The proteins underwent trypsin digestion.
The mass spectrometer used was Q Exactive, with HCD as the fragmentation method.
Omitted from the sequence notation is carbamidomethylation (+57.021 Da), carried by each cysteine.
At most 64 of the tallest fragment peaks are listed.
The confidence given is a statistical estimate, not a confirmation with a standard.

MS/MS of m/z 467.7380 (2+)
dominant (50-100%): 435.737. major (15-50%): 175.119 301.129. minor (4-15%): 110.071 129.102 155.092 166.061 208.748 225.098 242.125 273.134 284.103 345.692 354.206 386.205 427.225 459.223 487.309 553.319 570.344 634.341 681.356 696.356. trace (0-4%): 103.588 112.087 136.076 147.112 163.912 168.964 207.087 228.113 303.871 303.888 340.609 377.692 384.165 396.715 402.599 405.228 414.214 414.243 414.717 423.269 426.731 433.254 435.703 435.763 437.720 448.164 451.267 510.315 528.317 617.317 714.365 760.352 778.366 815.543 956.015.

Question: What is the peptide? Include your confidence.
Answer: YHM(ox)VGRR
P(correct): 0.95

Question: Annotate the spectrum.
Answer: 110.071 (immonium H), 112.087 (immonium R-17), 136.076 (immonium Y), 175.119 (y1), 273.134 (a2), 301.129 (b2), 354.206 (y6-64^2+), 377.692 (y6-17^2+), 384.165 (b3-64), 386.205 (y6^2+), 435.737 (parent-64^2+), 448.164 (b3), 459.223 (parent-17^2+), 487.309 (y4), 570.344 (y5-64), 617.317 (y5-17), 634.341 (y5), 696.356 (b6-64), 760.352 (b6)

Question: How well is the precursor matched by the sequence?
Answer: Calc. m/z 467.7374, error +1.2 ppm.

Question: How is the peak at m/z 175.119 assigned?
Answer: The peak at m/z 175.119 belongs to y1, i.e. the last residue (R), charge 1+.

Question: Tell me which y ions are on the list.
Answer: y1, y4, y5 and y6.

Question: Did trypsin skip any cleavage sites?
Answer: Missed cleavage count: 1; located after R6.